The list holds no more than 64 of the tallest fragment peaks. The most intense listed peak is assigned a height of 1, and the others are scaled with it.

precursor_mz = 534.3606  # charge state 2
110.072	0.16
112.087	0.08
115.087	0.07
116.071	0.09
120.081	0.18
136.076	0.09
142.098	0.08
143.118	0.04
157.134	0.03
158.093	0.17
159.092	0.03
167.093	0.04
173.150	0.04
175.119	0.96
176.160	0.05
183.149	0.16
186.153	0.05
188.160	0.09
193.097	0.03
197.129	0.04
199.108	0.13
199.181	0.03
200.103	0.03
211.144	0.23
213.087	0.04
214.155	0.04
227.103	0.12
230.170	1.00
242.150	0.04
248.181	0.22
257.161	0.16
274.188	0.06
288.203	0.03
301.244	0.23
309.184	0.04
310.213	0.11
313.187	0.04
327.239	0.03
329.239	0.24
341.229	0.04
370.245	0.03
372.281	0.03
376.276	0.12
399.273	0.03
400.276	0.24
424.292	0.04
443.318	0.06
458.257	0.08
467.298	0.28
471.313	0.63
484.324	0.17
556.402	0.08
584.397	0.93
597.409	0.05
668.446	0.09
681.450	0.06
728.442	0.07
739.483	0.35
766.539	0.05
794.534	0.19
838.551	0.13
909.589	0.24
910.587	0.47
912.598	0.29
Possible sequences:
1. (tmt)-VAALPLVR (99%)
Calculated mass: 1066.7066 Da; Error: +0.1 ppm; Share of listed intensity explained: 66%; Order not shown by the fragments: none
Peak labels: 175.119 -> y1 | 274.188 -> y2 | 484.324 -> y4 | 597.409 -> y5 | 668.446 -> y6 | 739.483 -> y7 | 370.245 -> y7++ | 329.239 -> b1 | 400.276 -> b2 | 471.313 -> b3 | 584.397 -> b4 | 681.450 -> b5 | 794.534 -> b6 | 158.093 -> y1-NH3 | 257.161 -> y2-NH3 | 467.298 -> y4-NH3 | 301.244 -> a1 | 372.281 -> a2 | 443.318 -> a3 | 556.402 -> a4 | 766.539 -> a6 | 183.149 -> internal-LP-CO | 211.144 -> internal-LP | 310.213 -> internal-PLV | 112.087 -> imm R-NH3 | 230.170 -> intact tag

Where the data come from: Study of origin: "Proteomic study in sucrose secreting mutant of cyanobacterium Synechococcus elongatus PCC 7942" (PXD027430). The sample was prepared from Synechococcus elongatus PCC 7942 = FACHB-805. Proteomic analysis of a Synechococcus elongatus PCC 7942 strain engineered for inducible sucrose secretion, to see how sucrose export changes the proteome. Samples were TMT-labelled and pooled, so the single run holds several conditions mixed together. Conditions of this sample: strain: PCC 7942. The peptides result from digestion with trypsin. Acquired on Q Exactive HF.